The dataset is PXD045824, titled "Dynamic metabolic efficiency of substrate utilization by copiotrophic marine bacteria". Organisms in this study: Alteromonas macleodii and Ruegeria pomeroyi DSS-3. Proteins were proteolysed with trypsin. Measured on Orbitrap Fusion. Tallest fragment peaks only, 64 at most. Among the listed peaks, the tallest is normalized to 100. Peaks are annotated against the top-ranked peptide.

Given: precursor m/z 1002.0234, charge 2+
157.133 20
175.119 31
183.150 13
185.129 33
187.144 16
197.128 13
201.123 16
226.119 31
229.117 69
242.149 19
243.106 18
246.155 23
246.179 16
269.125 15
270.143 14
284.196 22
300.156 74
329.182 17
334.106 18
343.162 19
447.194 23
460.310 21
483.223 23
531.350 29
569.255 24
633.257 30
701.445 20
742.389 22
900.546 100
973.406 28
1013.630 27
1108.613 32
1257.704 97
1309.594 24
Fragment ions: int(IA-CO) 157.133 | int(IA) 185.129 | a2 201.123 | b2 229.117 | int(GLA) 242.149 | y2 246.179 | b3 300.156 | int(DAM[Oxidation]) 334.106 | b4 447.194 | y4 460.310 | y5 531.350 | b6-CH4SO 569.255 | b6 633.257 | y7 701.445 | y9 900.546 | y10 1013.630 | y12 1257.704
Likeliest peptide: IDAM[Oxidation]GEIDEIAQGLATIVK
Certainty: 99%
Chemical formula: C86H147N21O31S | Matched intensity: 64% | From protein: Adenylate kinase (adk-2, Q5LSF6) | Organism: Ruegeria pomeroyi